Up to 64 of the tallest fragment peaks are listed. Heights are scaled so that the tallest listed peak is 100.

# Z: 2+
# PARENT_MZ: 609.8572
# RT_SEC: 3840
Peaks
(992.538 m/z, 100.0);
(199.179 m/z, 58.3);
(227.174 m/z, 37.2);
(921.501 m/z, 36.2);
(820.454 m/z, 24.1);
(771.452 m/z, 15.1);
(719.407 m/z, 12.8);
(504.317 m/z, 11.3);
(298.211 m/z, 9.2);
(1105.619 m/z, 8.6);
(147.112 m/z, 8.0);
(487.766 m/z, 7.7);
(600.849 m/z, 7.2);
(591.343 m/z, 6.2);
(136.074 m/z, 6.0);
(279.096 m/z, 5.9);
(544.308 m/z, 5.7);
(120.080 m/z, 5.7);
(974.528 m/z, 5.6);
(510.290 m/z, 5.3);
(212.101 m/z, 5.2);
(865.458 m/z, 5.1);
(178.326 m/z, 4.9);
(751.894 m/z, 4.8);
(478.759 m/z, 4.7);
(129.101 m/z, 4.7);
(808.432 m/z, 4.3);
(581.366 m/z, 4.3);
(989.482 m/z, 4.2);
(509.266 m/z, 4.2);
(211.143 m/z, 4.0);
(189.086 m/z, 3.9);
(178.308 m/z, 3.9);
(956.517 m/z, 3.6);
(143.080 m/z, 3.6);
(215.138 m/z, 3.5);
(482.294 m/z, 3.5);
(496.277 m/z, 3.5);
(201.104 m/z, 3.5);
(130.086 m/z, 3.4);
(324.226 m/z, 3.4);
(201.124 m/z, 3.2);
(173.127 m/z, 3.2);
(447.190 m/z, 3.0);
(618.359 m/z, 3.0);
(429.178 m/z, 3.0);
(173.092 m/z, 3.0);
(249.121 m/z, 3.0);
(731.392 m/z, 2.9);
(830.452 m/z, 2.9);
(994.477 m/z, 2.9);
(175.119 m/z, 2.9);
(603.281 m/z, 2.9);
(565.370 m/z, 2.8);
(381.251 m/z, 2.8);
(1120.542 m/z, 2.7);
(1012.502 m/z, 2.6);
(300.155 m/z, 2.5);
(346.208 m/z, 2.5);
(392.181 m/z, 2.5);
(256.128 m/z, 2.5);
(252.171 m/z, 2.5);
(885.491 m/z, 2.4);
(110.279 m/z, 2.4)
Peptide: LLATTTNPFLK
Confidence: 0.99
Modified residues: none | Molecular formula: C57H95N13O16 | Share of listed intensity explained: 69% | Observed mass: 1217.700 Da | Order not fixed by the main ion series: P8-L10
Peak assignments: y9 992.538, a2 199.179, b2 227.174, y8 921.501, y7 820.454, y6 719.407, y4 504.317, b3 298.211, y10 1105.619, y1 147.112, y9-H2O++ 487.766, p-H2O++ 600.849, y10-H2O++ 544.308, imm F 120.080, y9-H2O 974.528, internal-NP 212.101, y1-H2O 129.101, b5-H2O 482.294, y1-NH3 130.086, y5 618.359, internal-AT 173.092, b4-H2O 381.251

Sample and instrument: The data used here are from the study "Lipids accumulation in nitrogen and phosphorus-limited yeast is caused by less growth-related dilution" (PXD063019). Species listed for the study: Yarrowia lipolytica and Rhodotorula toruloides. Experimental condition: strain: IFO0880; material: cells; method: label-free data-dependent acquisition, Orbitrap Fusion Lumos. Digestion: trypsin. The fragments were produced by HCD.